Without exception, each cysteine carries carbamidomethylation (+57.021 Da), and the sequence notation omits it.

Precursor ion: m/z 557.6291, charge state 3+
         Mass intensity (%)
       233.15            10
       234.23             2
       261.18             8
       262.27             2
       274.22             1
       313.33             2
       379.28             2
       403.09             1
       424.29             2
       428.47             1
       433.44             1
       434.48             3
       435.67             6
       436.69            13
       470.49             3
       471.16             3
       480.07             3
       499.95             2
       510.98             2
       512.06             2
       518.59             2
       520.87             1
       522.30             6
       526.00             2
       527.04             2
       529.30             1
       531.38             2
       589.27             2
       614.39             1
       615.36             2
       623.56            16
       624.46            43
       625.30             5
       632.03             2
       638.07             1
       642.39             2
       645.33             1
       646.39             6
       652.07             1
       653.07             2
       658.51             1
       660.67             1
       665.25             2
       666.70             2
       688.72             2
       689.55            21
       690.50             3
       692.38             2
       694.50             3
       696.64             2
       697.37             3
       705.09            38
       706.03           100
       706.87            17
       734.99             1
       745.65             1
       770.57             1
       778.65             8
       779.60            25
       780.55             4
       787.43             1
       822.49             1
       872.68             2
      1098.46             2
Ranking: {"IFYPETTDIYDR[Label:13C(6)]K[Label:2H(4)]": "high, 98%"}
Elemental formula: C71[13C]6H109[2H]4N17O24
Theoretical neutral mass: 1669.8597 Da
Precursor error: +3.5 ppm
Intensity explained: 47%
Bonds covered: 4 of 12
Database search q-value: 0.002
Protein: Ras GTPase-activating-like protein IQGAP1 (IQGAP1, P46940)
Taxon: Homo sapiens
Assignments: {"a2": 233.15, "b2": 261.18, "y2": 313.33, "b3": 424.29, "y11^3": 471.16, "y10-H2O^2": 615.36, "y10^2": 624.46, "y11^2": 706.03, "y12^2": 779.60}

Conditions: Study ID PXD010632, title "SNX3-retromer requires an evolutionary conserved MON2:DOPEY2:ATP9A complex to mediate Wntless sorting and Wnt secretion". This one is from Homo sapiens. Sample details: strain: RPE-1; material: cell lysate; extract: GFP nanotrap immunoprecipitation; silac channels: GFP (light), GFP-SNX3 (medium), GFP-SNX12 (heavy). Protein digestion was performed with trypsin. The instrument in this experiment was LTQ Orbitrap Velos; ions were fragmented by CID. Fragment masses are of low resolution, good to about 0.5 m/z.